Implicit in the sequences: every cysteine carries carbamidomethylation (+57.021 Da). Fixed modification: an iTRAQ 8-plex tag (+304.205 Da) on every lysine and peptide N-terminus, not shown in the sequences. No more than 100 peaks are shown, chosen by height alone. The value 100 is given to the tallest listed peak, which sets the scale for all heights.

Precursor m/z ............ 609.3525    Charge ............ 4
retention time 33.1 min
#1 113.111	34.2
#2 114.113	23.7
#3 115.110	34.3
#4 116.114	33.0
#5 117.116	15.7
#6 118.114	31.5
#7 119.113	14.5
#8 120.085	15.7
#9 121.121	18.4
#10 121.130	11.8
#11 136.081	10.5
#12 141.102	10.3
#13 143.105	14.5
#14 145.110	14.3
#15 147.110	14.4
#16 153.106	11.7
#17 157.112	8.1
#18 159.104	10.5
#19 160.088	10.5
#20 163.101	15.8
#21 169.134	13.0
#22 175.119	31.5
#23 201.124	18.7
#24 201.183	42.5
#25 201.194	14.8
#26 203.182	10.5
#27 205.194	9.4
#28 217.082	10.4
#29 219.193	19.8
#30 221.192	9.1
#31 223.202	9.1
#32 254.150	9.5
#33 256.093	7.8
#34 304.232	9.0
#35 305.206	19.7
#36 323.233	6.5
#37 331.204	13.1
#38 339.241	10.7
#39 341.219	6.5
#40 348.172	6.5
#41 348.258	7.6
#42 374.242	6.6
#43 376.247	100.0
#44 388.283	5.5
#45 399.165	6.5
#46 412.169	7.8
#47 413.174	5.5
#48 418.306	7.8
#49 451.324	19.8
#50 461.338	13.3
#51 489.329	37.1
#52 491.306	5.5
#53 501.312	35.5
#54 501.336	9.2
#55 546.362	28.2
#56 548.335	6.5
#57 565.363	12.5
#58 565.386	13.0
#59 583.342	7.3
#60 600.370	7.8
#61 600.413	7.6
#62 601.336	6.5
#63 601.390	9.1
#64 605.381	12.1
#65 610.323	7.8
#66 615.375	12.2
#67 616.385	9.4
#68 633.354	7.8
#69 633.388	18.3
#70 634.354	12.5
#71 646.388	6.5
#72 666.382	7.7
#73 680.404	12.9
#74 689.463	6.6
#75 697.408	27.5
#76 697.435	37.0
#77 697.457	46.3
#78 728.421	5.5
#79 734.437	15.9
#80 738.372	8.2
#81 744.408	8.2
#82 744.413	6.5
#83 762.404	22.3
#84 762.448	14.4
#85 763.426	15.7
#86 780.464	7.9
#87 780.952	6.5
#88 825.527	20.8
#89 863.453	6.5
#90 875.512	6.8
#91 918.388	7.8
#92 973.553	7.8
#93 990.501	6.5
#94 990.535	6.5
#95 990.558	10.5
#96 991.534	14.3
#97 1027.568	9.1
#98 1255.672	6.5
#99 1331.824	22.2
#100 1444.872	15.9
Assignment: AIGSELDLSDKPVGLGVR
Estimated confidence: high, 99%
Elemental formula: C93[13C]14H184N28[15N]2O33; Calculated monoisotopic mass: 2433.4052 Da; Error: -10.0 ppm; Cleavages seen: 12 of 17; Protein's organism: Arachis hypogaea
Assigned peaks:
ion	m/z
reporter	113.111
reporter	114.113
reporter	115.110
reporter	116.114
reporter	117.116
reporter	118.114
reporter	119.113
reporter	121.121
y1	175.119
PVG internal	254.150
y3	331.204
a1	348.258
b1	376.247
a2	461.338
b2	489.329
y5	501.312
b3	546.362
y8^2	565.363
y6	600.370
y14^3	601.336
b4-18	615.375
b4	633.388
y7-17	680.404
y7	697.435
b5-18	744.413
y12^2	780.464
b6	875.512
y16^2	973.553
b7	990.535
y11	1444.872

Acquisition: The sample originates from Arachis hypogaea. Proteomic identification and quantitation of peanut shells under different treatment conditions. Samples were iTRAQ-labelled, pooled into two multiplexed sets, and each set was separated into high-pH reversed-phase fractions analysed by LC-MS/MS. Sample details: run type: fraction series; material: shell; extract: high-pH reversed-phase peptide fraction; itraq channels: mixed treatment conditions. Protease used: trypsin. Which instrument? TripleTOF 5600.